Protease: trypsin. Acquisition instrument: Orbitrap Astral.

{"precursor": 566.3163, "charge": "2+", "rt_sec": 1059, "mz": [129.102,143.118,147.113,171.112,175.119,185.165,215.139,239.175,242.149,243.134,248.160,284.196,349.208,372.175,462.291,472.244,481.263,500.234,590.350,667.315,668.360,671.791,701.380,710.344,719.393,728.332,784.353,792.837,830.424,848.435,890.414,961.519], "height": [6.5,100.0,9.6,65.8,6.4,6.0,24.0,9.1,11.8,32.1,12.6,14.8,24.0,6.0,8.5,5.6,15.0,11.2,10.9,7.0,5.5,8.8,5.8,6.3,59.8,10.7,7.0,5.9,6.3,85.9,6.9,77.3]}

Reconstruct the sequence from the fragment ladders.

Precursor (2+) at m/z 566.3163: neutral mass 1130.618 Da.

y series, read from the C-terminus, beginning at water plus a proton (19.018):
y1 147.113: +128.095 = K
y2 248.160: +101.047 = T
y3 349.208: +101.048 = T
y4 462.291: +113.083 = L/I
y5 590.350: +128.059 = Q
y6 719.393: +129.043 = E
y7 848.435: +129.042 = E
y8 961.519: +113.084 = L/I
Remaining mass between the last y ion and MH+: 170.11 = a gap that could be A + V, or G + L/I

b ions: N-terminus first, starting mass one proton (1.007):
b2 171.112: +170.105 = a gap that could be A + V, or G + L/I
b3 284.196: +113.084 = L/I

Putting the steps together: <170.105>LEEQLTTK. This is not a full sequence. I and L are not distinguished.

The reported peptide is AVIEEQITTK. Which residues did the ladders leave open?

- AV: calculated 170.106, observed 170.105
Whole peptide: calculated 1130.618 Da, measured 1130.618.

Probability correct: 99%
Identified fragments:
143.118  a2
848.435  y7
961.519  y8
171.112  b2
719.393  y6
243.134  internal-IE
349.208  y3
215.139  internal-IT
481.263  y8++
284.196  b3
248.160  y2
242.149  internal-QI
500.234  internal-IEEQ
590.350  y5
147.113  y1
462.291  y4
129.102  y1-H2O
830.424  y7-H2O
372.175  internal-IEE
701.380  y6-H2O